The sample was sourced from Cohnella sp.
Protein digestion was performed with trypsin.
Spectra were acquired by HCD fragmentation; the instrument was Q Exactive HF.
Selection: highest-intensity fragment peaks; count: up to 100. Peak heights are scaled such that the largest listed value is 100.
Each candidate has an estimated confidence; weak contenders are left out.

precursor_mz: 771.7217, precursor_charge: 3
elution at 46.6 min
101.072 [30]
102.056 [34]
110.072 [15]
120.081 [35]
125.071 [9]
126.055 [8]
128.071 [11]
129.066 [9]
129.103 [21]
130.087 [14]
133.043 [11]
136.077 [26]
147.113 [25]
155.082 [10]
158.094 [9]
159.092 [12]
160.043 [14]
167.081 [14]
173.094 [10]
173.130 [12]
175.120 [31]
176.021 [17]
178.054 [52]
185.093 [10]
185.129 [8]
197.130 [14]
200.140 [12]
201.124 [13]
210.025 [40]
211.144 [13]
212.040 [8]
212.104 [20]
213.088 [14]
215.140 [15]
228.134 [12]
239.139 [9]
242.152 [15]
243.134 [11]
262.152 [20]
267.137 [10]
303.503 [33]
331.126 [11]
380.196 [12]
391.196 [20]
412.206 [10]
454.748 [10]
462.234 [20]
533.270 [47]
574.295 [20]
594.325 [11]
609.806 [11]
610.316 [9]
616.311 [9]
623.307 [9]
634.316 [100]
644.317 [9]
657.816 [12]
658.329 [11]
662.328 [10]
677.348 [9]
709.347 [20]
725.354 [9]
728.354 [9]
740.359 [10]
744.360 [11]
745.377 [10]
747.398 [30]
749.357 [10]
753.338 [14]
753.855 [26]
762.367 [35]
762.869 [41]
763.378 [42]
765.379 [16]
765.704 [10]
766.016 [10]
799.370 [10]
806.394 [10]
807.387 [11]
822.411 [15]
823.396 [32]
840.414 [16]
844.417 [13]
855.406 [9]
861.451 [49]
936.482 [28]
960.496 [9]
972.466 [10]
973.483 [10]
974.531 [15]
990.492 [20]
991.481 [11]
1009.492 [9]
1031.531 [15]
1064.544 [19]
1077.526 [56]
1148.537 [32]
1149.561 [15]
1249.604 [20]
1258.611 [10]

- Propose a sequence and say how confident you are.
  LEHTIN(+0.98)NLQTASENLTAAESR
Confidence: fairly confident
Not ruled out: LEHTINN(+0.98)LQTASENLTAAESR, doubtful
Same sequence; the site is what is uncertain.

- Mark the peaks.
  - 101.072: imm Q
- 102.056: imm E
- 110.072: imm H
- 155.082: int TA-H2O
- 158.094: y1-NH3
- 173.094: int TA
- 175.120: y1
- 200.140: int NL-CO
- 215.140: a2
- 228.134: int NL
- 242.152: int LQ
- 243.134: b2
- 262.152: y2
- 267.137: y5^2+
- 331.126: int SEN
- 380.196: b3
- 391.196: y3
- 412.206: b7^2+
- 462.234: y4
- 533.270: y5
- 574.295: b10-H2O^2+
- 594.325: b5
- 609.806: b11-H2O^2+
- 616.311: y6-H2O
- 634.316: y6
- 662.328: b12^2+
- 709.347: b6
- 747.398: y7
- 765.704: parent-H2O^3+
- 823.396: b7
- 840.414: b15^2+
- 844.417: y8-NH3
- 861.451: y8
- 936.482: b8
- 972.466: y9-H2O
- 990.492: y9
- 1064.544: b9
- 1077.526: y10
- 1148.537: y11
- 1249.604: y12

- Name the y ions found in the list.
  y1, y2, y3, y4, y5, y6, y7, y8, y9, y10, y11 and y12.

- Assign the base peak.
  At m/z 634.316: y6, corresponding to the last 6 residues (TAAESR), charge 1+.

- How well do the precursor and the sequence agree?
  Theory gives m/z 771.7154; the error is then +8.1 ppm.

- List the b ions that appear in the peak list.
  b2, b3, b5, b6, b7, b8, b9, b12 and b15.